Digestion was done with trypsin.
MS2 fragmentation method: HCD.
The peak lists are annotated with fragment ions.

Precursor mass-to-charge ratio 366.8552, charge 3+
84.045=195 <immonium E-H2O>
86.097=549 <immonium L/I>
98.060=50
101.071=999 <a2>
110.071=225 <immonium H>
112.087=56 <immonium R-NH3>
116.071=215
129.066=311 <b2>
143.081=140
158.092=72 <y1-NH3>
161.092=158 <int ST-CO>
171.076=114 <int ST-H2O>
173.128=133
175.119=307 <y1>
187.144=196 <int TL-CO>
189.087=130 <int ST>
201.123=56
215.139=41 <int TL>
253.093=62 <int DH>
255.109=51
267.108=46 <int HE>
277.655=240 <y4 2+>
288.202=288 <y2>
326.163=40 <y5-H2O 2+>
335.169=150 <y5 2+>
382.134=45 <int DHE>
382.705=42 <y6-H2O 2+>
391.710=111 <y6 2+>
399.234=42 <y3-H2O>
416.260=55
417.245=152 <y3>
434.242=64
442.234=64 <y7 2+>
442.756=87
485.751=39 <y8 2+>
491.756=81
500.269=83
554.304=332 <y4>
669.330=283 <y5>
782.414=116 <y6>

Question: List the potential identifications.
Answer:
1) GASTLDHELR	firm, 99%

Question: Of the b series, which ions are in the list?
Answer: b2.

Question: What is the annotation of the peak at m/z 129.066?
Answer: That peak, m/z 129.066, is b2: the first 2 residues (GA), charge 1+.

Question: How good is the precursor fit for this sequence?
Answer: Using the theoretical m/z of 366.8561, one obtains an error of -2.5 ppm.